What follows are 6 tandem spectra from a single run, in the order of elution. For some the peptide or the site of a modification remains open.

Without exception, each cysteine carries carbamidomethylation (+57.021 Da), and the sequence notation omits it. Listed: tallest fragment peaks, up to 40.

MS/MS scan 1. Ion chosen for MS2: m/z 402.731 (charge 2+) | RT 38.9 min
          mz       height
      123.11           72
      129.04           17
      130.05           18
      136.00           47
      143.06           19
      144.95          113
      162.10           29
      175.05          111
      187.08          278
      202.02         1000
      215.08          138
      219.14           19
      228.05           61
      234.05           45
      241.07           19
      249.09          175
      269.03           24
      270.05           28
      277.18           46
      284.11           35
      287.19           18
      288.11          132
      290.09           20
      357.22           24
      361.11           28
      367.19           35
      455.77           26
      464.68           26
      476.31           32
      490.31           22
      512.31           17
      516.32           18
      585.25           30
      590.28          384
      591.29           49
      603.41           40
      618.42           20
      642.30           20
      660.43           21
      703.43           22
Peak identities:
234.05,y2 +SK
476.31,y4 +LE
590.28,y5 +N
703.43,y6 +L
215.08,b2 +TL
187.08,a2
591.29,y5 isotope
Match: TLNLESK (confidence 0.70); alternatively other (confidence 0.30)
Observed mass: 803.447 Da

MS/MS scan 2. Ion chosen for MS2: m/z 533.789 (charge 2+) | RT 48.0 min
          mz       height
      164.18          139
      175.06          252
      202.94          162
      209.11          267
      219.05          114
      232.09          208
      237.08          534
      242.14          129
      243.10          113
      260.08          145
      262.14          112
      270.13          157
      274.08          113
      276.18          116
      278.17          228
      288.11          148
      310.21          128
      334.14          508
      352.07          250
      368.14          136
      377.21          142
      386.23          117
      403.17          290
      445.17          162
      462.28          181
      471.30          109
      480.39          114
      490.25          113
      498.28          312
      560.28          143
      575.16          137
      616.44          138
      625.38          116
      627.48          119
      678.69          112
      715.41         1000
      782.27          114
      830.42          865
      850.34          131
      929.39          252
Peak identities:
175.06,y1 +R
276.18,y2 +T
274.08,y5++ +SLA
715.41,y7 +PA
830.42,y8 +D
929.39,y9 +V
237.08,b2 +HV
352.07,b3 +D
219.05,b2-H2O
334.14,b3-H2O
209.11,a2
Match: HVDPASLATR (confidence 0.95)
Observed mass: 1065.563 Da

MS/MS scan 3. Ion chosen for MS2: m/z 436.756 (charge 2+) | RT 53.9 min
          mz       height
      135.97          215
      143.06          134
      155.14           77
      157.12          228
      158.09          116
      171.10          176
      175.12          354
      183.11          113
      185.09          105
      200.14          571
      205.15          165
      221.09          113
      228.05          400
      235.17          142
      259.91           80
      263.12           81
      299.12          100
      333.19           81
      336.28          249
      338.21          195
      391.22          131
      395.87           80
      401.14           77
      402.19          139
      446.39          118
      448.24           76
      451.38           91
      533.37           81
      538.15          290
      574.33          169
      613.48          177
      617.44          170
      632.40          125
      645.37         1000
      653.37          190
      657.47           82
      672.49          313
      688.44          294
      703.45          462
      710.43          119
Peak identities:
175.12,y1 +R
333.19,y3 +AS
446.39,y4 +L
574.33,y5 +Q
645.37,y6 +A
228.05,b2 +NI
299.12,b3 +A
157.12,y1-H2O
200.14,a2
Match: NIAQLASR (confidence 0.75); alternatively other (confidence 0.25)
Observed mass: 871.497 Da

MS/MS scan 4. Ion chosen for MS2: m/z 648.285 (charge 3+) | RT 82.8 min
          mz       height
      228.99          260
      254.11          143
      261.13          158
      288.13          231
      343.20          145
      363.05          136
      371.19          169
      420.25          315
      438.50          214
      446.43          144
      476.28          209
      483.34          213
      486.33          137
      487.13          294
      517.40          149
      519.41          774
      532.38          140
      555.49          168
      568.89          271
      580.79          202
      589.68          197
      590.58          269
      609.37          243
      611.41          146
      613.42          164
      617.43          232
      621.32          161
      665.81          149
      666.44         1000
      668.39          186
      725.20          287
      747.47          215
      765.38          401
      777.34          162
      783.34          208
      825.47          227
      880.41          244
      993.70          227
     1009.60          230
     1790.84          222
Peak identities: none
Match: unassigned
Observed mass: 1941.833 Da

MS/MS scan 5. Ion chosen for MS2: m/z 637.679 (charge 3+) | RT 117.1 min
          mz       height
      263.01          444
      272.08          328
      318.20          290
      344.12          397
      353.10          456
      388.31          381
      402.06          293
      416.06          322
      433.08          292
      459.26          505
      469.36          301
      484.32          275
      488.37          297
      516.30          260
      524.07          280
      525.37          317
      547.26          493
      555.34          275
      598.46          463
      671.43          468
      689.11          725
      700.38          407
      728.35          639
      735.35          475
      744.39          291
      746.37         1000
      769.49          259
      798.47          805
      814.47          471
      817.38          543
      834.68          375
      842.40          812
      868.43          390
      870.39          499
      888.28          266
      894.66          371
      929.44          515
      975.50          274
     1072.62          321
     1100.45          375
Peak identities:
388.31,y4
459.26,y5 +A
689.11,y7 +TE
746.37,y8 +G
817.38,y9 +A
888.28,y10 +A
1072.62,y12 +AI
524.07,b5
671.43,b6 +F
272.08,a3
Match: VLSHSFAPAIAAGTEAAAAR (confidence 0.90)
Taxon: Leishmania donovani
Observed mass: 1910.015 Da

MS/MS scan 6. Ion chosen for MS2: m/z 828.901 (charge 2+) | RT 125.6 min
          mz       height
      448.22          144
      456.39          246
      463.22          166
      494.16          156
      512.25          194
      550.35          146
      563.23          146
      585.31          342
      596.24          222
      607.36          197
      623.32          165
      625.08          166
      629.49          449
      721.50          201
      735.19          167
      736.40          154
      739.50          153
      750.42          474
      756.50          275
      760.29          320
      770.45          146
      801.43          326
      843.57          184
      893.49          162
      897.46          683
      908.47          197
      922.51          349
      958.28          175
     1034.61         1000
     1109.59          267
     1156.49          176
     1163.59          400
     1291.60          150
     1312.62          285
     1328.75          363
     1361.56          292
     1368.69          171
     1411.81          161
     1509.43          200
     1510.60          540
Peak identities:
750.42,y7
897.46,y8 +F
1034.61,y9 +H
1328.75,y11 +YM
623.32,b5
760.29,b6 +H
1510.60,b13
1361.56,b12-H2O
Match: SLQYMHFTGNSLMK (confidence 0.85); alternatively other (confidence 0.15)
Taxon: Leishmania donovani
Observed mass: 1655.787 Da

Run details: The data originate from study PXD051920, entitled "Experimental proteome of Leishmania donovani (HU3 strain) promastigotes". Source organism: Leishmania donovani. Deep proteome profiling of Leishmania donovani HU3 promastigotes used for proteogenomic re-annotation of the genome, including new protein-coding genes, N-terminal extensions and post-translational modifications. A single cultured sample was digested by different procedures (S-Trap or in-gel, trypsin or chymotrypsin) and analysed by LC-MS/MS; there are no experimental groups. Mid-log promastigotes lysed in SDS/urea buffer; S-Trap trypsin digestion or short-run SDS-PAGE in-gel digestion with trypsin or chymotrypsin; C18 desalting; nanoLC (180 min gradient, C18) on LTQ-Orbitrap Velos Pro, top-20 DDA with dynamic exclusion. Conditions of this sample: strain: HU3; material: promastigote cells; time: mid-logarithmic growth phase; medium: RPMI with 10% fetal bovine serum and hemin. Digestion was done with trypsin. The instrument in this experiment was LTQ Orbitrap Velos. Fragments were measured at unit resolution, so match them within 0.5 m/z.